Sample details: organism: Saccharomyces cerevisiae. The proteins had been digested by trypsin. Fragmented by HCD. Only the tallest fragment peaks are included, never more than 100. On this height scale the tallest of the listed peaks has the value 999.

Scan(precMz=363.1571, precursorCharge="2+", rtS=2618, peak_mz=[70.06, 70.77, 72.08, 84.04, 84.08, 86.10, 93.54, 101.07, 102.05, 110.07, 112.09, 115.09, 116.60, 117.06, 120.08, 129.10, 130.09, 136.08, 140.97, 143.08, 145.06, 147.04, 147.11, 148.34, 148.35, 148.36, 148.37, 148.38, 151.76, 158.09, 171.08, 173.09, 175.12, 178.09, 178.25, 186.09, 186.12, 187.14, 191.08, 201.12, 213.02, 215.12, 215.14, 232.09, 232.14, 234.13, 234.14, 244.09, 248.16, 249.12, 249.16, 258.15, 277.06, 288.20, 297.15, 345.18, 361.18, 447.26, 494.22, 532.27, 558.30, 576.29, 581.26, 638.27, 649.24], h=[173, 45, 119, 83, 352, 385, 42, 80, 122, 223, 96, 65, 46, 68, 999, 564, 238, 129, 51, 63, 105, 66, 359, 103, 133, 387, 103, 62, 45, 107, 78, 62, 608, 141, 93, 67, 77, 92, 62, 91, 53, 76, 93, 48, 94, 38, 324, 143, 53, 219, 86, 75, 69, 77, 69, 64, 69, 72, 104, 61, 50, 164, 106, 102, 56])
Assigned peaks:
175.12: y1
232.14: y2
494.22: y4
638.27: y6
145.06: b2
232.09: b3
158.09: y1-NH3
215.12: y2-NH3
117.06: a2
112.09: imm. R-NH3
ID: SGSMMGR
Reliability: 90%
Formula: C26H48N10O10S2
Calculated monoisotopic mass: 724.2996 Da
Intensity explained: 15%
Cleavages seen: 5 of 6
Precursor neutral mass: 724.300 Da